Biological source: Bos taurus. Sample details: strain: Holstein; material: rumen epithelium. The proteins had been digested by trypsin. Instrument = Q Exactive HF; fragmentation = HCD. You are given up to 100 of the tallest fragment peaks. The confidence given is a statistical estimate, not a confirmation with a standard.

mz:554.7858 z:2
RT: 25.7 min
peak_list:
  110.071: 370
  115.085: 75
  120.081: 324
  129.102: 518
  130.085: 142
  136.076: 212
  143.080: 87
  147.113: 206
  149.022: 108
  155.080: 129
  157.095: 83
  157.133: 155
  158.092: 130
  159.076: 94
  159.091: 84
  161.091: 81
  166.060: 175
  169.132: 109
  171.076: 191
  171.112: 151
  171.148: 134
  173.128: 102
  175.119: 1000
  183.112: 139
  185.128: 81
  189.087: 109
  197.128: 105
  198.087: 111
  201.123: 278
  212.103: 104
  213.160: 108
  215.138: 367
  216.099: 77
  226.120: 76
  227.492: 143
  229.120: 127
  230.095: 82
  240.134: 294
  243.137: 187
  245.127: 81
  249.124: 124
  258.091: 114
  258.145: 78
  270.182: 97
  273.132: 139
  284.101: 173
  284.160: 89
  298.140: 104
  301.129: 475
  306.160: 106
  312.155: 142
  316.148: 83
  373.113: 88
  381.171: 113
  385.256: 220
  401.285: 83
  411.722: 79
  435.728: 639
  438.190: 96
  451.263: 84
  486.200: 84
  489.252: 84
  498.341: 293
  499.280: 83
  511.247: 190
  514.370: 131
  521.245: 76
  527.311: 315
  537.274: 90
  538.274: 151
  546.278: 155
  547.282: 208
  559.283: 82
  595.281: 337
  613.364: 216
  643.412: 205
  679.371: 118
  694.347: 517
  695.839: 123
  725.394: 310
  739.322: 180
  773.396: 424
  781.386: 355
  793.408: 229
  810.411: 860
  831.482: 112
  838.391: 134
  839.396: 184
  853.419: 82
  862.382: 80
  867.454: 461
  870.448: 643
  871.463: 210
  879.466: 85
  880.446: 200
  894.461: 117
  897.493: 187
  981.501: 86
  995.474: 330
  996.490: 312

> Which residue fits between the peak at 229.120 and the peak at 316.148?
Delta = 87.028; match: serine (S) (residue mass 87.032).

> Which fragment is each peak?
immonium Y = 136.076; y1-NH3+ = 158.092; y1+ = 175.119; a2+ = 201.123; b2+ = 229.120; y5++ = 298.140; b3+ = 316.148; y5+ = 595.281; y6+ = 694.347; y7+ = 793.408; y8+ = 880.446; y9+ = 995.474

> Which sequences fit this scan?
LN(deam)SVVGEYAR [0.99]

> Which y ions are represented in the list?
y1, y5, y6, y7, y8 and y9.

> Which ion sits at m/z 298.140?
The peak at m/z 298.140 is the ion y5++, which here means the last 5 residues (GEYAR), charge 2+.